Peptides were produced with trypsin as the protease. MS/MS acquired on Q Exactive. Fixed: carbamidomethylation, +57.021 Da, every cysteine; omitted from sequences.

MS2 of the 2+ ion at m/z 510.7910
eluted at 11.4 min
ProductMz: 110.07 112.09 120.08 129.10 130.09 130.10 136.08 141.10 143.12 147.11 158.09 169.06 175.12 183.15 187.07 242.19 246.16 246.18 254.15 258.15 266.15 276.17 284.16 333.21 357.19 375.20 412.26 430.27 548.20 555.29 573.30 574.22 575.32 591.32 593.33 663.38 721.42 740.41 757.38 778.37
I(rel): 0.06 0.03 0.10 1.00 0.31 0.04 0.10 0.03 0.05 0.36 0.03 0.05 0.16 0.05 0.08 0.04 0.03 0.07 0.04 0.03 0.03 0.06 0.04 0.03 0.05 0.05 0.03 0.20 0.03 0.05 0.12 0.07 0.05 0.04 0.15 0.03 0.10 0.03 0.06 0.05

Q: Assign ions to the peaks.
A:
m/z 129.10: y1-H2O
m/z 147.11: y1
m/z 130.09: y1-NH3
m/z 430.27: y4
m/z 593.33: y5
m/z 573.30: b5-H2O
m/z 721.42: y6
m/z 136.08: Y immonium
m/z 187.07: b2
m/z 246.18: y2
m/z 757.38: b7-H2O
m/z 575.32: y5-H2O
m/z 169.06: b2-H2O
m/z 242.19: internal IK
m/z 284.16: internal PSV
m/z 591.32: b5
m/z 130.10: y1-H2O 13C
m/z 333.21: y3
m/z 266.15: internal PSV-H2O
m/z 412.26: y4-H2O

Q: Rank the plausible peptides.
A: EGIKYPSVK 99%

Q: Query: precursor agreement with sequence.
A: From the calculated m/z, 510.7898, an error of +2.3 ppm follows.